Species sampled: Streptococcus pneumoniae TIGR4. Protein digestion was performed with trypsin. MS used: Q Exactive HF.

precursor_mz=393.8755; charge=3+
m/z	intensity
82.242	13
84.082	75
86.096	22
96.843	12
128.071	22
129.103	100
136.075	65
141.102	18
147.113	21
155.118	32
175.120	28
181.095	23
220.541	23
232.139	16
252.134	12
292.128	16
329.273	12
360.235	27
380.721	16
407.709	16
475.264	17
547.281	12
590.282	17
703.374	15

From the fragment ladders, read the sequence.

The precursor m/z of 393.8755 at charge 3+ translates to a neutral mass of 1178.605 Da.

Reading from the C-terminal end, the y series starts at water plus a proton (19.018):
y1 175.120: +156.102 = R
y2 232.139: +57.019 = G
y3 360.235: +128.096 = K
y4 475.264: +115.029 = D
y5 590.282: +115.018 = D
y6 703.374: +113.092 = L/I
From the last y ion to the whole peptide (MH+): 476.24 = an unresolved gap

So far the sequence reads (476.24 Da)LDDKGR, with masses in place of the unread parts. L stands for leucine or isoleucine, which have the same mass.

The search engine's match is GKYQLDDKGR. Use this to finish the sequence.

GKYQ accounts for the 476.24 gap (calc. 476.238).
Whole peptide: calculated 1178.604 Da, measured 1178.605.

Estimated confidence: 98%
Peak annotations: 175.120 (y1) | 232.139 (y2) | 360.235 (y3) | 475.264 (y4) | 590.282 (y5) | 703.374 (y6) | 407.709 (y7-NH3++) | 84.082 (Imm-K-NH3) | 86.096 (Imm-L/I) | 136.075 (Imm-Y)